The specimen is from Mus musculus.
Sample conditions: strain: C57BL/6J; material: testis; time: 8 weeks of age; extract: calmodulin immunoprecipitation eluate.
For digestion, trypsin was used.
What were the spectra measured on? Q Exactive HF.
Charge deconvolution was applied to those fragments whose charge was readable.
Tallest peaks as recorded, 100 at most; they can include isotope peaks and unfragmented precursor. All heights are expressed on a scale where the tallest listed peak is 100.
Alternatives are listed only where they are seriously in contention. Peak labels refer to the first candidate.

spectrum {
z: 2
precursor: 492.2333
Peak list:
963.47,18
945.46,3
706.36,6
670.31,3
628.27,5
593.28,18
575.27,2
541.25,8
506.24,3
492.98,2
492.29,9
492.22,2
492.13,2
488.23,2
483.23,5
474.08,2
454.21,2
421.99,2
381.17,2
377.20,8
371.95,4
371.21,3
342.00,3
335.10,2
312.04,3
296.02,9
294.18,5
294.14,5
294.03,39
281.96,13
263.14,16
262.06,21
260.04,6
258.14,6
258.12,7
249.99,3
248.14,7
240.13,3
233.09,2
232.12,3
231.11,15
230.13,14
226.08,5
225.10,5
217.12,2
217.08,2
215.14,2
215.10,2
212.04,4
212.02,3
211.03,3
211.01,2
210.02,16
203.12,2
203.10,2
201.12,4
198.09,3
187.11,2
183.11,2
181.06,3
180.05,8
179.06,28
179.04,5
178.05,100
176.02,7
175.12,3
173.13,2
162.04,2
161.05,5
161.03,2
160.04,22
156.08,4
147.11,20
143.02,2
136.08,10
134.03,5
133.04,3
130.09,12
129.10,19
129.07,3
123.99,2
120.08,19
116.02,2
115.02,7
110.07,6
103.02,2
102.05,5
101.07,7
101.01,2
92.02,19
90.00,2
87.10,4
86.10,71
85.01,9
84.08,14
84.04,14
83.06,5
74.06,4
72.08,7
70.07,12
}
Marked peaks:
86.10 → immonium L/I
147.11 → y1
120.08 → immonium F
129.10 → y1-H2O
84.08 → immonium K-NH3
84.04 → immonium Q-NH3
130.09 → y1-NH3
541.25 → y4
101.07 → a1
628.27 → y5
226.08 → b2-NH3
225.10 → b2-H2O
483.23 → prec-H2O^2+
294.18 → y2
87.10 → immonium L/I 13C
133.04 → immonium C(cam)
454.21 → y3
335.10 → int(SSC(cam))
Sequence: QNLSSC(cam)FK
Match probability: 99%
Close rivals: none close
Intensity explained: 26%
Bond coverage: 5 of 7
From protein: Testicular spindle-associated protein SHCBP1L (Shcbp1l, Q3TTP0)
Residues: 178-185